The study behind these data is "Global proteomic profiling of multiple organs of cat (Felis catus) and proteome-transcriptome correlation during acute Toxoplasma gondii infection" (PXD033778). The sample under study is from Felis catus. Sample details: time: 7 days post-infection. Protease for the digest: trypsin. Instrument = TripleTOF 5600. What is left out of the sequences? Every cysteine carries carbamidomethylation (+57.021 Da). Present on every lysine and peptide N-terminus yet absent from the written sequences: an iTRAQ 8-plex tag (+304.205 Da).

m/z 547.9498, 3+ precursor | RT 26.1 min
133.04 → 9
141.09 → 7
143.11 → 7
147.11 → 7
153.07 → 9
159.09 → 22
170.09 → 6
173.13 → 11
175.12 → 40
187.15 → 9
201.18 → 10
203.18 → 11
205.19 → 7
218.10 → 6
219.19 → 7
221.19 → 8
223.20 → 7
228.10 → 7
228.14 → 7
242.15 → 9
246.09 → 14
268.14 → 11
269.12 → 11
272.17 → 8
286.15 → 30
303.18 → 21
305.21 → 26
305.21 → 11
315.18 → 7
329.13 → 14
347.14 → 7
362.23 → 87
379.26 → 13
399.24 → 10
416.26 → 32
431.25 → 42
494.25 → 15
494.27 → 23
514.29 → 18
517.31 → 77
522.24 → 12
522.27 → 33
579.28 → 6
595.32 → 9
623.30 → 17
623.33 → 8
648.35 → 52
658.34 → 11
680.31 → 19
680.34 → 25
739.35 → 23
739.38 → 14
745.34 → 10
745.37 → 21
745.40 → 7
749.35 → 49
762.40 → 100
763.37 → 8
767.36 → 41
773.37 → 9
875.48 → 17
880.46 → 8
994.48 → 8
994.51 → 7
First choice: GCTGSLNMTLQR
Conf.: 0.99
Other possibilities: none found
Modified residues: only the fixed ones
Formula: C59[13C]7H116N21[15N]O22S2
Theoretical neutral mass: 1640.8281 Da
Bonds covered: 11 of 11
Protein: PDZ and LIM domain 5 (PDLIM5, A0ABI7XWW3)
Organism: Felis catus
Measured neutral mass: 1640.828 Da
Matched peaks:
133.04 → 9 Imm-C(cam)
141.09 → 7 unassigned
143.11 → 7 unassigned
147.11 → 7 unassigned
153.07 → 9 unassigned
159.09 → 22 unassigned
170.09 → 6 unassigned
173.13 → 11 unassigned
175.12 → 40 y1
187.15 → 9 unassigned
201.18 → 10 unassigned
203.18 → 11 unassigned
205.19 → 7 unassigned
218.10 → 6 internal NM-CO
219.19 → 7 unassigned
221.19 → 8 unassigned
223.20 → 7 unassigned
228.10 → 7 unassigned
228.14 → 7 internal LN
242.15 → 9 internal LQ
246.09 → 14 internal NM
268.14 → 11 unassigned
269.12 → 11 unassigned
272.17 → 8 unassigned
286.15 → 30 y2-NH3
303.18 → 21 y2
305.21 → 26 unassigned
305.21 → 11 unassigned
315.18 → 7 unassigned
329.13 → 14 internal NMT-H2O
347.14 → 7 internal NMT
362.23 → 87 b1
379.26 → 13 unassigned
399.24 → 10 y3-NH3
416.26 → 32 y3
431.25 → 42 unassigned
494.25 → 15 unassigned
494.27 → 23 a2
514.29 → 18 unassigned
517.31 → 77 y4
522.24 → 12 unassigned
522.27 → 33 b2
579.28 → 6 unassigned
595.32 → 9 a3
623.30 → 17 b3
623.33 → 8 unassigned
648.35 → 52 y5
658.34 → 11 unassigned
680.31 → 19 unassigned
680.34 → 25 b4
739.35 → 23 unassigned
739.38 → 14 unassigned
745.34 → 10 unassigned
745.37 → 21 y6-NH3
745.40 → 7 unassigned
749.35 → 49 b5-H2O
762.40 → 100 y6
763.37 → 8 unassigned
767.36 → 41 b5
773.37 → 9 unassigned
875.48 → 17 y7
880.46 → 8 b6
994.48 → 8 b7
994.51 → 7 unassigned